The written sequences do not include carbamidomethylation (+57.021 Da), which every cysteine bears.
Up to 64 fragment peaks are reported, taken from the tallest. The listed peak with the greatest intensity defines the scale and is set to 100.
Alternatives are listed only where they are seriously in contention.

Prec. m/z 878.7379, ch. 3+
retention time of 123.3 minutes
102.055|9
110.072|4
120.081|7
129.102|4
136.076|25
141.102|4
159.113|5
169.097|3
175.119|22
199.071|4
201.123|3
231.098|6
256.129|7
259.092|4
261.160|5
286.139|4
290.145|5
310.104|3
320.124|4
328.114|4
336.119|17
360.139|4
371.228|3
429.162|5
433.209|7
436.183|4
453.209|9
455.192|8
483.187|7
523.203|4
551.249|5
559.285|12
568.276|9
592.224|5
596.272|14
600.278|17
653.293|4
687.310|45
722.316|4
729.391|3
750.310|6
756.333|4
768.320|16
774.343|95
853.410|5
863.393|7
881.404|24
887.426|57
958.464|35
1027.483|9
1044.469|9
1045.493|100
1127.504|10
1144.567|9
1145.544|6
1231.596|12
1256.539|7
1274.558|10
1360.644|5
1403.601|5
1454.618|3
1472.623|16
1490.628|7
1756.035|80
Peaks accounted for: y1 (175.119), y2 (290.145), y3 (453.209), y4 (600.278), y5 (687.310), y6 (774.343), y7 (887.426), y8 (958.464), y9 (1045.493), y10 (1144.567), y11 (1231.596), y12 (1360.644), b3 (336.119), b4 (483.187), b5 (596.272), b6 (653.293), b7 (768.320), b8 (881.404), b9 (1044.469), b11 (1274.558), b12 (1403.601), b13 (1490.628), y3-NH3 (436.183), y6-H2O (756.333), y9-H2O (1027.483), b7-H2O (750.310), b8-H2O (863.393), b10-H2O (1127.504), b11-H2O (1256.539), b13-H2O (1472.623), a4 (455.192), a5 (568.276), a8 (853.410), int. LS (201.123), int. TE (231.098), int. EE (259.092), int. FL (261.160), int. LGD (286.139), int. GDF (320.124), int. TEE (360.139), int. VSAL (371.228), int. GDFL (433.209), int. YTEE (523.203), imm(E) (102.055), imm(F) (120.081), imm(Y) (136.076)
Ranking:
#1 YGDFLGDIYTEESVSALSSFYDR [very strong, 99%]
Precursor mass error: +4.1 ppm

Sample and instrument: Source species: Apis mellifera. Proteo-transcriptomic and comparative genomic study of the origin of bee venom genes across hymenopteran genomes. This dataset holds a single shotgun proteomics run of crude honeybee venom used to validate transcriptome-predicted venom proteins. Experimental condition: material: crude venom. The digest was prepared with trypsin. The measurements were made on Q Exactive HF-X.